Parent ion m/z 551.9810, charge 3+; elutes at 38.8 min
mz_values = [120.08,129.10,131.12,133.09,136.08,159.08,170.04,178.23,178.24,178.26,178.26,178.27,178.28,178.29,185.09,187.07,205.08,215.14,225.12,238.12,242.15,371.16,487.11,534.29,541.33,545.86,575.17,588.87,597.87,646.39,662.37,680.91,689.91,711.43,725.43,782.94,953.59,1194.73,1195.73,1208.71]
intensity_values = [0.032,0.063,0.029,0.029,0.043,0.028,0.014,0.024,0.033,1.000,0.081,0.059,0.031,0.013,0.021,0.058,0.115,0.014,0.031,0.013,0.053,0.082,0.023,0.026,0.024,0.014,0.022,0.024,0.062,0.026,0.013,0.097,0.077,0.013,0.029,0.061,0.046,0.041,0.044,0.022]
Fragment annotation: 205.08: y2 +DA, 242.15: b2 +LQ, 711.43: b7, 1194.73: b12, 597.87: b12²⁺, 646.39: b13²⁺ +P, 689.91: b14²⁺ +S, 725.43: b15²⁺ +A, 782.94: b16²⁺ +D, 187.07: y2-H2O, 225.12: b2-NH3, 588.87: b12-H2O²⁺, 680.91: b14-H2O²⁺, 371.16: int PSAD, 1195.73: b12 M+1
Likeliest peptide: LQGGAKRVIISAPSADA, 90%
Modifications: none | Elemental formula: C71H124N22O23 | Calculated mass: 1652.9210 Da | Precursor mass error: +0.1 ppm | Share of listed intensity explained: 32% | Cleavages seen: 7 of 16 | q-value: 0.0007 | Protein: Glyceraldehyde-3-phosphate dehydrogenase (GAPDH, P04406) | Protein positions: 112-128 | Protein's organism: Homo sapiens | Observed mass: 1652.921 Da | Order not fixed by the main ion series: L1-Q2, G3-R7, V8-A12

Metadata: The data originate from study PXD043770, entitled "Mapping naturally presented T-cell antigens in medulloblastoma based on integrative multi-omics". The sample originates from Homo sapiens. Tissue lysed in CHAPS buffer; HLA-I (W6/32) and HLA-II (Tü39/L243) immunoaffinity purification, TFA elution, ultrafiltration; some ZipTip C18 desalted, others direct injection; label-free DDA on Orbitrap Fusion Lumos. Recorded for this sample: material: brain tumor tissue; clinical group: medulloblastoma; extract: HLA class II immunoprecipitation (Tü39 and L243). Digestion: none; peptides measured without protease treatment. Recorded with HCD fragmentation (instrument: Orbitrap Fusion Lumos).